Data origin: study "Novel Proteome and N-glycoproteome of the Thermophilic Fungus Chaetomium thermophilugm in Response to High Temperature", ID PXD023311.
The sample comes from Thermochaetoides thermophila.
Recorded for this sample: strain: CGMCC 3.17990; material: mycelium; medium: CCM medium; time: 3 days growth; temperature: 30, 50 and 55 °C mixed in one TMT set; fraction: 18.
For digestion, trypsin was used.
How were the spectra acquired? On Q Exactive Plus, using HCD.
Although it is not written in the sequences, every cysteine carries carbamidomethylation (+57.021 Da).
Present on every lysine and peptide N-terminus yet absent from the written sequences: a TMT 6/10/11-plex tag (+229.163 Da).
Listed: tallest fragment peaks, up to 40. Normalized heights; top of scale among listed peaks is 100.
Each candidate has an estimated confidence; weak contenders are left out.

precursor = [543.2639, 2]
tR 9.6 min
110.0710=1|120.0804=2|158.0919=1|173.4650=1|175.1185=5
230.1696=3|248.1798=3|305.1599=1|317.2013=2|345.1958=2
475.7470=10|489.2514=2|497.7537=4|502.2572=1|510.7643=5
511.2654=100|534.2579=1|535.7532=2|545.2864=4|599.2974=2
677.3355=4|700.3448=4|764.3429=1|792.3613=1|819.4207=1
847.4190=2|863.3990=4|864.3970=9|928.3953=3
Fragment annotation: y1 +R = 175.1185; b1 +D = 345.1958; b5 = 764.3429; y1-NH3 = 158.0919; y2-NH3 = 305.1599; y6-CH4SO = 677.3355; b4-CH4SO = 599.2974; b5-CH4SO = 700.3448; b6-CH4SO = 847.4190; a1 = 317.2013; parent-CH4SO++ = 511.2654; parent-H2O++ = 534.2579; immonium F = 120.0804; whole tag = 230.1696
Proposed sequence: DGM(+15.99)NTFR
Conf.: fairly high, 90%
Calculated monoisotopic mass: 1084.5174 Da; Mass error: -3.9 ppm; Explained intensity: 72%; Source protein: cellulase (CTHT_0055880, G0SC45); Organism: Chaetomium thermophilum; Measured neutral mass: 1084.513 Da